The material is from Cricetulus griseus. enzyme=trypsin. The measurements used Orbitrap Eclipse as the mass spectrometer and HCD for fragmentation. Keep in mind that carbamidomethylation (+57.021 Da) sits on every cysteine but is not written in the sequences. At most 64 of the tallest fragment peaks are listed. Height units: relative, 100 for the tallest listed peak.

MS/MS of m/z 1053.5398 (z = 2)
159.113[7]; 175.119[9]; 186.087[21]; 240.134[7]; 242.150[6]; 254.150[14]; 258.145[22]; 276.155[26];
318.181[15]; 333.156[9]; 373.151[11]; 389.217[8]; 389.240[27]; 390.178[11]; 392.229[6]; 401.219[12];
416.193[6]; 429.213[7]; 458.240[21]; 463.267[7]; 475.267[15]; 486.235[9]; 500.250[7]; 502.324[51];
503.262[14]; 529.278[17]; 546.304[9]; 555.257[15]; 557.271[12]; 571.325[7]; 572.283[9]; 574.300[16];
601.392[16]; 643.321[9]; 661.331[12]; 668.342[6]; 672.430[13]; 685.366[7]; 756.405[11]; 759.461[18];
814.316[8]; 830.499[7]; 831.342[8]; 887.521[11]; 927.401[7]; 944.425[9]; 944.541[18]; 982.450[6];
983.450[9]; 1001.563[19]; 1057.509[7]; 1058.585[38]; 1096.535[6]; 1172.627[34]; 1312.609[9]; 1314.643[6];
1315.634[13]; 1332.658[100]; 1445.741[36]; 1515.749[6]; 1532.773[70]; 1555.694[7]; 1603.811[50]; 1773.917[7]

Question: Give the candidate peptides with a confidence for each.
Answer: GQFGLASICNGGGGASAVLIEK
How sure: very high
Other candidates: none

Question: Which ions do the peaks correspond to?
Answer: 276.155 = y2 +EK, 389.240 = y3 +I, 502.324 = y4 +L, 601.392 = y5 +V, 672.430 = y6 +A, 759.461 = y7 +S, 830.499 = y8 +A, 887.521 = y9 +G, 944.541 = y10 +G, 1001.563 = y11 +G, 1058.585 = y12 +G, 1172.627 = y13 +N, 1332.658 = y14 +C, 1445.741 = y15 +I, 1532.773 = y16 +S, 1603.811 = y17 +A, 1773.917 = y19 +GL, 186.087 = b2 +GQ, 333.156 = b3 +F, 390.178 = b4 +G, 503.262 = b5 +L, 574.300 = b6 +A, 661.331 = b7 +S, 258.145 = y2-H2O, 1314.643 = y14-H2O, 1315.634 = y14-NH3, 1515.749 = y16-NH3, 373.151 = b4-NH3, 486.235 = b5-NH3, 557.271 = b6-NH3, 643.321 = b7-H2O, 756.405 = b8-H2O, 475.267 = a5, 546.304 = a6, 242.150 = GLA internal, 318.181 = FGL internal, 389.217 = FGLA internal

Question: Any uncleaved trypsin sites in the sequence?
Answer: No missed cleavages.

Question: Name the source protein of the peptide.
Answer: Acetyl-CoA acetyltransferase, mitochondrial (Acat1, G3I0C8), residues 402 to 423 (other genes whose proteins hold it: 1).

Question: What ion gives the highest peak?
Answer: m/z 1332.658 is assigned as y14, that is, the last 14 residues (CNGGGGASAVLIEK), charge 1+.